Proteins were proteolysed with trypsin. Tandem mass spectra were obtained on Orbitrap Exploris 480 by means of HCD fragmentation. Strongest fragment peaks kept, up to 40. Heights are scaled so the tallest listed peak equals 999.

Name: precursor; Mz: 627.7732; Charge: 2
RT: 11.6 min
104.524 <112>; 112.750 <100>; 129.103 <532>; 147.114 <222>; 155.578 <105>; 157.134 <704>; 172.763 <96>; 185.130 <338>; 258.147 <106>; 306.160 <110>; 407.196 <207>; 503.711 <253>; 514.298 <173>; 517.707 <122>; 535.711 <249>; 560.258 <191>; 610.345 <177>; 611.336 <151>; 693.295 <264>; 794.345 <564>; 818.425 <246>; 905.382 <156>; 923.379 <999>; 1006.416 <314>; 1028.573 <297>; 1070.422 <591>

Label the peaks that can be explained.
147.114: y1 +K
407.196: y3 +ME
693.295: y6 +NGD
794.345: y7 +T
923.379: y8 +E
1070.422: y9 +M[Oxidation]
535.711: y9 2+
185.130: b2 +AL
129.103: y1-H2O
258.147: y2-H2O
905.382: y8-H2O
503.711: y9-CH4SO 2+
157.134: a2

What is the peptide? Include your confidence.
ALM[Oxidation]ETNGDMEK
How sure: very high

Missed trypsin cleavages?
Missed cleavages: none.

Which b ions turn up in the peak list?
b2.

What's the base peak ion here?
m/z 923.379 is y8: the last 8 residues (ETNGDMEK), charge 1+.